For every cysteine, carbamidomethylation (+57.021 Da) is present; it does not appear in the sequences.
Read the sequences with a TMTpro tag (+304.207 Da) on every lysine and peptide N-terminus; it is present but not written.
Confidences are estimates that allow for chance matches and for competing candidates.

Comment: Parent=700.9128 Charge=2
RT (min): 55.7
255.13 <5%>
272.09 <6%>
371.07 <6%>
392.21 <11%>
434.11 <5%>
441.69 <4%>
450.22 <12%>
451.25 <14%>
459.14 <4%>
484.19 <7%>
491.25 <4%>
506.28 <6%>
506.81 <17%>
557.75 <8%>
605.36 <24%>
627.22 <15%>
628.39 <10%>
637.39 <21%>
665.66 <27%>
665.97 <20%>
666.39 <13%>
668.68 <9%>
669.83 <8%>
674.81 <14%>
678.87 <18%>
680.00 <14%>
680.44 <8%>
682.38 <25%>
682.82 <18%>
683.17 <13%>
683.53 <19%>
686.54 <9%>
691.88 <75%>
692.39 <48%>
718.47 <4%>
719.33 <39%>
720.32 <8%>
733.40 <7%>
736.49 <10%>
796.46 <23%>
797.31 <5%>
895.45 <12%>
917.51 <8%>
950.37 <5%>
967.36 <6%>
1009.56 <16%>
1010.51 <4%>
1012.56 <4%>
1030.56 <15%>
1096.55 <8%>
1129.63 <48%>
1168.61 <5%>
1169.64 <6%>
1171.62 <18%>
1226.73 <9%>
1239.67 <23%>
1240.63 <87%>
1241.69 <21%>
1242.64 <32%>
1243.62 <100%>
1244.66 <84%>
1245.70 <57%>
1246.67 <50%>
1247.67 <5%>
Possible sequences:
* SNVNPTLVPR	99%
Molecular formula: C55[13C]7H106N16[15N]2O18
Monoisotopic mass: 1399.8108 Da
Explained intensity: 28%
Bonds covered: 8 of 9
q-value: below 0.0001
Protein: ATP-dependent Clp protease ATP-binding subunit ClpX (clpX, A0A291Q880)
Position in protein: 406-415
Stretches of unproven order: P5-T6
Annotated peaks:
255.13 <5%> y2-NH3
272.09 <6%> y2
371.07 <6%> n/a
392.21 <11%> b1
434.11 <5%> n/a
441.69 <4%> n/a
450.22 <12%> n/a
451.25 <14%> n/a
459.14 <4%> n/a
484.19 <7%> y4
491.25 <4%> n/a
506.28 <6%> b2
506.81 <17%> n/a
557.75 <8%> n/a
605.36 <24%> b3
627.22 <15%> n/a
628.39 <10%> n/a
637.39 <21%> n/a
665.66 <27%> n/a
665.97 <20%> n/a
666.39 <13%> n/a
668.68 <9%> n/a
669.83 <8%> n/a
674.81 <14%> n/a
678.87 <18%> n/a
680.00 <14%> n/a
680.44 <8%> n/a
682.38 <25%> y6
682.82 <18%> n/a
683.17 <13%> n/a
683.53 <19%> n/a
686.54 <9%> n/a
691.88 <75%> precursor-H2O++
692.39 <48%> n/a
718.47 <4%> n/a
719.33 <39%> b4
720.32 <8%> b4 13C
733.40 <7%> n/a
736.49 <10%> n/a
796.46 <23%> y7
797.31 <5%> y7 13C
895.45 <12%> y8
917.51 <8%> b6
950.37 <5%> n/a
967.36 <6%> n/a
1009.56 <16%> y9
1010.51 <4%> y9 13C
1012.56 <4%> b7-H2O
1030.56 <15%> b7
1096.55 <8%> n/a
1129.63 <48%> b8
1168.61 <5%> n/a
1169.64 <6%> n/a
1171.62 <18%> n/a
1226.73 <9%> b9
1239.67 <23%> n/a
1240.63 <87%> n/a
1241.69 <21%> n/a
1242.64 <32%> n/a
1243.62 <100%> n/a
1244.66 <84%> n/a
1245.70 <57%> n/a
1246.67 <50%> n/a
1247.67 <5%> n/a

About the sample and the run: The biological material was derived from Streptomyces formicae. Sample conditions: material: whole-cell biomass; medium: SFM agar; time: 5 days growth. Enzyme used for proteolysis: trypsin. These are CID spectra acquired on Orbitrap Eclipse. Low-resolution MS/MS; allow 0.5 m/z on fragment masses.